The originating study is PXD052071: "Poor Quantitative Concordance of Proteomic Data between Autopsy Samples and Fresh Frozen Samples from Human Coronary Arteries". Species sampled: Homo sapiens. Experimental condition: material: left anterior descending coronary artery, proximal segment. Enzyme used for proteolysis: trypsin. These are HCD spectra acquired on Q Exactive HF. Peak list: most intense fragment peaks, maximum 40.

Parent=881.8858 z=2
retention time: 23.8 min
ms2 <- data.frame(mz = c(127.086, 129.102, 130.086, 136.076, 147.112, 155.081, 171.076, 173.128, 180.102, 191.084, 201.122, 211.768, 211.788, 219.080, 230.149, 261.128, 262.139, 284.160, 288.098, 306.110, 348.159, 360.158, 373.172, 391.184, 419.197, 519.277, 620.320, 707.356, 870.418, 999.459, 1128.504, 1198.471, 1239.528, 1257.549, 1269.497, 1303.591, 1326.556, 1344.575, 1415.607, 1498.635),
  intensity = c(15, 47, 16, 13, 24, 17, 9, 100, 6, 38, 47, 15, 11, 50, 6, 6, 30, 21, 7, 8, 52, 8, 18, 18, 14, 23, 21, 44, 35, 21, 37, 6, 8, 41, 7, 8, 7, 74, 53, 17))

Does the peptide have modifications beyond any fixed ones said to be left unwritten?
Yes. Mods: oxidation on M3.

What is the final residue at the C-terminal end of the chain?
K, lysine.

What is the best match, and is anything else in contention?
SLM(ox)ASEEEYSTKEDK
Assignment confidence: firm

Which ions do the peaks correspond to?
147.112 is y1 | 262.139 is y2 | 391.184 is y3 | 519.277 is y4 | 620.320 is y5 | 707.356 is y6 | 870.418 is y7 | 999.459 is y8 | 1128.504 is y9 | 1257.549 is y10 | 1344.575 is y11 | 1415.607 is y12 | 201.122 is b2 | 348.159 is b3 | 419.197 is b4 | 129.102 is y1-18 | 130.086 is y1-17 | 373.172 is y3-18 | 1239.528 is y10-18 | 1326.556 is y11-18 | 284.160 is b3-64 | 173.128 is a2 | 191.084 is int. M(ox)A-28 | 219.080 is int. M(ox)A | 230.149 is int. TK | 261.128 is int. LM(ox) | 288.098 is int. M(ox)AS-18 | 306.110 is int. M(ox)AS | 136.076 is Y immonium

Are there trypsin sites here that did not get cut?
Yes: after K12 (1 in all).

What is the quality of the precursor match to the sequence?
The m/z should be 881.8880 in theory, so the error is -2.5 ppm.

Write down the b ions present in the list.
b2, b3 and b4.